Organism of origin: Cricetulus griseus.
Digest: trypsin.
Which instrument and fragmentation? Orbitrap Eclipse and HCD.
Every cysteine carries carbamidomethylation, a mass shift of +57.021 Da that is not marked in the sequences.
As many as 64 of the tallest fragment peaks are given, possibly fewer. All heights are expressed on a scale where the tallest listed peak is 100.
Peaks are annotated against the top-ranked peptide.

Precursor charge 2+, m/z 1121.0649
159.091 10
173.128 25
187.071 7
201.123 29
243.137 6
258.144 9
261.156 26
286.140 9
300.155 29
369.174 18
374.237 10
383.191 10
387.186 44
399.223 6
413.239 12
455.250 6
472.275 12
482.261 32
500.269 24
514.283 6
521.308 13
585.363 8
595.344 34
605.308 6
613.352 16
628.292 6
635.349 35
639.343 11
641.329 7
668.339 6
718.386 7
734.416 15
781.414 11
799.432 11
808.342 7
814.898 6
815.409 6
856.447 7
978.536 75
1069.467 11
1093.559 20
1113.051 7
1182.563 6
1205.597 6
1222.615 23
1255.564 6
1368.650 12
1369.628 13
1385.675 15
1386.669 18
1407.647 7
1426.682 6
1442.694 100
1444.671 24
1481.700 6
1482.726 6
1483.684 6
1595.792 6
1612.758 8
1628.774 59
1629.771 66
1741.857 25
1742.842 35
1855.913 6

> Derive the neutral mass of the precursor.
By the relation M = (m/z − 1.00728) × 2, M is 2240.115 Da.

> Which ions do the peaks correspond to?
159.091,imm. W
173.128,a2
187.071,internal GE
201.123,b2
258.144,b3
261.156,y2
286.140,internal VGE
300.155,internal GEI
369.174,b4-H2O
374.237,y3
387.186,b4
399.223,internal VGEI
413.239,internal GEIL
472.275,a5
482.261,b5-H2O
500.269,b5
521.308,y4
585.363,a6
595.344,b6-H2O
605.308,internal PFVNF
613.352,b6
635.349,y5
718.386,internal PFVNFI
734.416,y6
781.414,b7-H2O
799.432,b7
814.898,y13 2+
856.447,b8
978.536,y8
1093.559,y9
1205.597,y10-NH3
1222.615,y10
1368.650,y11-NH3
1385.675,y11
1386.669,y11 13C
1442.694,y12
1628.774,y13
1629.771,y13 13C
1741.857,y14

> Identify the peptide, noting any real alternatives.
TVGEILWGYEDPFVNFINK
How sure: 99%

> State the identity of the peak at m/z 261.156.
The peak at m/z 261.156 comes from y2, that is, the last 2 residues (NK), charge 1+.

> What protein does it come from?
Scavenger receptor class B member 1 (SCARB1, Q60417), residues 175 to 193.

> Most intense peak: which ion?
That peak, m/z 1442.694, is y12: the last 12 residues (GYEDPFVNFINK), charge 1+.

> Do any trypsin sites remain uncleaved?
No missed sites.